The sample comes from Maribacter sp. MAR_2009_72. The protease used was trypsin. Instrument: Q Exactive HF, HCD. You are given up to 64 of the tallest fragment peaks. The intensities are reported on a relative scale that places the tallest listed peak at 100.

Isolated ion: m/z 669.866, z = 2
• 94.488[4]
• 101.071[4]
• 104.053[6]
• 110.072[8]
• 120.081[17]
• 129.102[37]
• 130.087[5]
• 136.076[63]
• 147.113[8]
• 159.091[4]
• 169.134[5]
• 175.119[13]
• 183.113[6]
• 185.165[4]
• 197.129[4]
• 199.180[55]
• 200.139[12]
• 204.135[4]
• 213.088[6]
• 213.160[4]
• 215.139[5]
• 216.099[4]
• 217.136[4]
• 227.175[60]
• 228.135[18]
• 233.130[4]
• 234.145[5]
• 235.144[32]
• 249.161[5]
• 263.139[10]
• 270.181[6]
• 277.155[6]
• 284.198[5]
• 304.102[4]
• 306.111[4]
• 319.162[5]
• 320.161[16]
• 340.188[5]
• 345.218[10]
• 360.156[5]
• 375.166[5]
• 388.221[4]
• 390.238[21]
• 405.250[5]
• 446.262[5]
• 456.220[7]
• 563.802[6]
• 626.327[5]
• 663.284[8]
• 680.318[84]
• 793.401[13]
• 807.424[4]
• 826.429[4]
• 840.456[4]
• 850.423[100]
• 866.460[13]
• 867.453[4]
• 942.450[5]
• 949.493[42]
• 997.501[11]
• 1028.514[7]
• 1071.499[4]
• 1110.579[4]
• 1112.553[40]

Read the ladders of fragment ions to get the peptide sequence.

The precursor ion (m/z 669.866, charge 2+) has a neutral mass of 1337.717 Da.

y series (read from the C-terminus; start 19.018, water plus a proton):
y1 175.119: +156.101 = R
y(n) 680.318: +505.199 = a stretch of undetermined residues
y(n) 793.401: +113.083 = L/I
y(n) 850.423: +57.022 = G
y(n) 949.493: +99.070 = V
y(n) 1112.553: +163.060 = Y
From the end of the y ladder to the whole peptide (MH+): 226.17 = a mass that would fit L/I + L/I

b ladder, starting at 1.007 for a proton, read from the N-terminus:
b2 227.175: +226.168 = a mass that would fit L/I + L/I
b3 390.238: +163.063 = Y

Together the steps give {226.168}YVGL{505.199}R, with each open stretch written as its mass. L is written for L/I.

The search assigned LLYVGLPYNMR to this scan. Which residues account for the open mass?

226.168 Da is LL, whose residues add up to 226.168.
505.199 Da is PYNM, whose residues add up to 505.200.
Whole peptide: calculated 1337.717 Da, measured 1337.717.

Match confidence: 99%
Assignments: 104.053 = immonium M, 136.076 = immonium Y, 175.119 = y1+, 199.180 = a2+, 227.175 = b2+, 235.144 = internal YV-CO, 249.161 = internal LY-CO, 263.139 = internal YV, 270.181 = internal VGL, 277.155 = internal LY, 320.161 = internal YVG, 375.166 = internal PYN, 390.238 = b3+, 663.284 = y5-NH3+, 680.318 = y5+, 793.401 = y6+, 850.423 = y7+, 949.493 = y8+, 1112.553 = y9+
Probably co-isolated: AGVLMSSFVAEVK/2 at m/z 669.36, with 147.113 = y1+, 228.135 = b3+, 446.262 = y4+, 866.460 = y8+, 997.501 = y9+, 1110.579 = y10+